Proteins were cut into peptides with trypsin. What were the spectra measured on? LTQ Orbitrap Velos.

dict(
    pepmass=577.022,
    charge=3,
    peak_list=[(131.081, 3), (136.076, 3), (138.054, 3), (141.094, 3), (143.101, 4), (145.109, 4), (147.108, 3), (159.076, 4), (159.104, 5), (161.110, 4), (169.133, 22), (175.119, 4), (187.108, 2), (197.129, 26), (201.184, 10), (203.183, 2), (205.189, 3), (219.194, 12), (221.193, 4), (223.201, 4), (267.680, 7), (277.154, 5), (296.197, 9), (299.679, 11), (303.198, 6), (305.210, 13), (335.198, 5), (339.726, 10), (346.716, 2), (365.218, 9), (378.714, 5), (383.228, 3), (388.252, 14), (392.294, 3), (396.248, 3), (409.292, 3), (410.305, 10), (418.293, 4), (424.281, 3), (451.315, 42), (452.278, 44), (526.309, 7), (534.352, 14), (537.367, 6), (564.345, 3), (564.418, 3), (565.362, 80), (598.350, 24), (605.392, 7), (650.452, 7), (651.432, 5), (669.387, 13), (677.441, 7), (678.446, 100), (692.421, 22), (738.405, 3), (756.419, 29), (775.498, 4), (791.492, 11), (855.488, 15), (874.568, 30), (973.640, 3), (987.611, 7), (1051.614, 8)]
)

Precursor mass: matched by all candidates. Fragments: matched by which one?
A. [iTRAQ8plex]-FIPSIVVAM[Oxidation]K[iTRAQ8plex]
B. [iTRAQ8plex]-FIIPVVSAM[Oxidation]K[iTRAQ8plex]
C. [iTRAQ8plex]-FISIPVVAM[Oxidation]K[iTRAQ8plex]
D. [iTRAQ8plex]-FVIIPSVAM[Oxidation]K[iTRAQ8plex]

[iTRAQ8plex]-FIIPVVSAM[Oxidation]K[iTRAQ8plex], choice B.

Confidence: confident
Assignments: y1+ 451.315, y2+ 598.350, y2++ 299.679, y3+ 669.387, y3++ 335.198, y4+ 756.419, y4++ 378.714, y5+ 855.488, y7+ 1051.614, y7++ 526.309, b1+ 452.278, b2+ 565.362, b3+ 678.446, b4+ 775.498, b5+ 874.568, b6+ 973.640, y2-CH4SO+ 534.352, y2-CH4SO++ 267.680, y3-CH4SO+ 605.392, y3-CH4SO++ 303.198, y4-CH4SO+ 692.421, y4-H2O+ 738.405, y4-CH4SO++ 346.716, y5-CH4SO+ 791.492, y7-CH4SO+ 987.611, a1+ 424.281, a2+ 537.367, a3+ 650.452, int(SA-CO) 131.081, int(SA) 159.076, int(PV-CO) 169.133, int(VS) 187.108, int(PV) 197.129, int(PVV) 296.197, int(PVVS) 383.228, whole tag 305.210